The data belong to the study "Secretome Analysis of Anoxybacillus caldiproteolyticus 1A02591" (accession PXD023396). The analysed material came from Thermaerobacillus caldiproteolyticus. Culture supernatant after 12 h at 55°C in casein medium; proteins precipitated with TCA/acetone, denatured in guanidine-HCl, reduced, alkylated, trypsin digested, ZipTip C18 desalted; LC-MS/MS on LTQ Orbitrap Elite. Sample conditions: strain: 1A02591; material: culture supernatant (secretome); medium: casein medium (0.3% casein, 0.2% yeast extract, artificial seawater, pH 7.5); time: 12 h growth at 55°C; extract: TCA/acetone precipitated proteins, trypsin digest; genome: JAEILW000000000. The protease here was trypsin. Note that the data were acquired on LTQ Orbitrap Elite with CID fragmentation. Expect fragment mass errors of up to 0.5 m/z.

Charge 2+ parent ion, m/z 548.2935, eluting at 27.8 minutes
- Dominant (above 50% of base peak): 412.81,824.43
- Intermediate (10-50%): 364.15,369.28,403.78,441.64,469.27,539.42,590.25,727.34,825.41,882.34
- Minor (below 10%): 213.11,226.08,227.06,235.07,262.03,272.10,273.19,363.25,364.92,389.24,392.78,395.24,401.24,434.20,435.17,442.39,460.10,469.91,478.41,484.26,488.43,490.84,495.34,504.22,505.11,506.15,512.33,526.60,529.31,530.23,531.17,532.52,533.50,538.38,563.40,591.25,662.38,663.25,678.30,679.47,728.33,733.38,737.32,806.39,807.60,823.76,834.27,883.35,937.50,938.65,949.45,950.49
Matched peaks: y2 at 262.03, y3 at 363.25, y4 at 434.20, y6 at 590.25, y7 at 727.34, y7++ at 364.15, y8 at 824.43, y8++ at 412.81, y9 at 937.50, y9++ at 469.27, b3 at 272.10, b4 at 369.28, b5 at 506.15, b7 at 662.38, b8 at 733.38, b10 at 949.45, y8-H2O++ at 403.78, parent-H2O++ at 539.42, y4 13C at 435.17, y6 13C at 591.25, b7 13C at 663.25, y7 13C at 728.33, y8 13C at 825.41, y9 13C at 938.65, b10 13C at 950.49
Putative peptide: SALPHGVATDK 99%
Elemental formula: C47H78N14O16; Monoisotopic mass: 1094.5720 Da; Precursor error: +0.4 ppm; Share of listed intensity explained: 74%; Bond coverage: 8 of 10; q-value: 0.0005; Observed mass: 1094.572 Da; Order not shown by the fragments: S1-A2, G6-V7